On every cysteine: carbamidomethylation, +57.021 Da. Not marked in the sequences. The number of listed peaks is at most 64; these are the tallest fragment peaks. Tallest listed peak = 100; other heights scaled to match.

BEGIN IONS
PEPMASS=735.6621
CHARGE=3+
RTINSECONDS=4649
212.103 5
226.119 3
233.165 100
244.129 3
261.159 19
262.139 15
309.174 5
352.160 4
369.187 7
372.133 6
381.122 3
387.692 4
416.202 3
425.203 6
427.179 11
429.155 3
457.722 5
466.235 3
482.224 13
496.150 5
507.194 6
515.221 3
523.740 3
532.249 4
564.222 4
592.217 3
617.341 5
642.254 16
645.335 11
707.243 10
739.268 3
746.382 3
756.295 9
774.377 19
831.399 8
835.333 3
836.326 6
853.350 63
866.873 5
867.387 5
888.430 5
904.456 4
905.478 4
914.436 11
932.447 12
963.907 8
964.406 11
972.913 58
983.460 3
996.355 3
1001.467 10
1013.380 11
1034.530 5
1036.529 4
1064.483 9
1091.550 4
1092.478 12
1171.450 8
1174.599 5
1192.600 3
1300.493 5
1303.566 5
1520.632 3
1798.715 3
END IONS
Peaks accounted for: y2+ at 262.139 | y3+ at 425.203 | y4+ at 482.224 | y5+ at 642.254 | y6+ at 756.295 | y7+ at 853.350 | y7++ at 427.179 | y8+ at 1013.380 | y8++ at 507.194 | y10+ at 1171.450 | y11+ at 1300.493 | y14++ at 866.873 | y16++ at 972.913 | b2+ at 261.159 | b8+ at 1034.530 | b9+ at 1091.550 | b10+ at 1192.600 | y2-H2O+ at 244.129 | y6-NH3+ at 739.268 | y7-H2O+ at 835.333 | y7-NH3+ at 836.326 | y8-NH3+ at 996.355 | y16-NH3++ at 964.406 | b16-NH3++ at 963.907 | a2+ at 233.165 | internal-PN at 212.103 | internal-PDR at 369.187 | internal-CPN at 372.133 | internal-CGY at 381.122 | internal-PNCG at 429.155 | internal-CGYD at 496.150 | internal-PDRY at 532.249 | internal-PNCGY at 592.217 | internal-PDRYI at 645.335 | internal-PNCGYD at 707.243 | internal-PDRYIE at 774.377
Rank 1: FLPDRYIEGTCPNCGYDK
Probability correct: 0.99
Theoretical neutral mass: 2203.9667 Da
Intensity explained: 76%
Bond coverage: 12 of 17
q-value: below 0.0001
From protein: Methionine--tRNA ligase (metG, Q5LTL1)
Residues: 133-150
Observed mass: 2203.964 Da
Stretches of unproven order: F1-L2, P3-D4, R5-I7, D17-K18

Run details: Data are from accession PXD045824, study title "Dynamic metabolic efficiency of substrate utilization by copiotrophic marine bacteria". Species listed for the study: Alteromonas macleodii and Ruegeria pomeroyi DSS-3. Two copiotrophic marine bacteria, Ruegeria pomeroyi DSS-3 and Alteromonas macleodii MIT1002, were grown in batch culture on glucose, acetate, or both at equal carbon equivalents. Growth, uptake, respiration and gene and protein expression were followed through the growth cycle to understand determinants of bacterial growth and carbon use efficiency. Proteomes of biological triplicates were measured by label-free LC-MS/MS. Sample details: strain: DSS-3; material: cells; medium: glucose + acetate. Proteins were subjected to digestion with trypsin. Acquisition instrument: Orbitrap Fusion.